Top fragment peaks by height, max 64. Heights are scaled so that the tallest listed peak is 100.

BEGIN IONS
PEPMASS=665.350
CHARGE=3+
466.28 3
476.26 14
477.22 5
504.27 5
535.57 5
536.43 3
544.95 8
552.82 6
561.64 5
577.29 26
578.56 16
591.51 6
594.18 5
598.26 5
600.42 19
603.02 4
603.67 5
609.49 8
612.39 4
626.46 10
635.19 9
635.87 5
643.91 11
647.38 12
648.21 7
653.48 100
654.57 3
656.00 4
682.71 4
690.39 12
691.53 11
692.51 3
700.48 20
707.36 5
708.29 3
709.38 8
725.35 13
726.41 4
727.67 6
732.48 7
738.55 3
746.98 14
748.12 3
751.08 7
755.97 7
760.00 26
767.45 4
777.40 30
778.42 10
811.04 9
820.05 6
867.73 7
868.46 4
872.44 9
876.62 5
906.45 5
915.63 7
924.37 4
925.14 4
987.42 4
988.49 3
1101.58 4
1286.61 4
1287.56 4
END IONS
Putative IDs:
- EILQQLFDTESITDTLK [confident, 99%]
Modifications: none; Elemental formula: C88H144N20O32; Neutral mass: 1993.028 Da; Order not shown by the fragments: E1-I2, D14-K17
Ion assignments: 476.26 = y4, 577.29 = y5, 690.39 = y6, 777.40 = y7, 906.45 = y8, 504.27 = y9++, 635.19 = y11++, 755.97 = y13++, 820.05 = y14++, 876.62 = y15++, 612.39 = b5, 725.35 = b6, 872.44 = b7, 987.42 = b8, 709.38 = b12++, 760.00 = b13++, 626.46 = y11-H2O++, 746.98 = y13-H2O++, 811.04 = y14-H2O++, 466.28 = b4-H2O, 707.36 = b6-H2O, 600.42 = b10-H2O++, 1286.61 = b11-H2O, 643.91 = b11-H2O++, 700.48 = b12-H2O++, 477.22 = y4 isotope, 726.41 = b6 isotope, 778.42 = y7 isotope

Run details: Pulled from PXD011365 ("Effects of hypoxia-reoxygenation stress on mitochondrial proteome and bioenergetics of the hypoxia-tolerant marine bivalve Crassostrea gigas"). In terms of species, the sample is from Magallana gigas. Sample conditions: material: gill mitochondria; extract: phosphoprotein-enriched mitochondrial proteins. Protease used: trypsin. The fragment scans are low resolution (about ±0.5 m/z).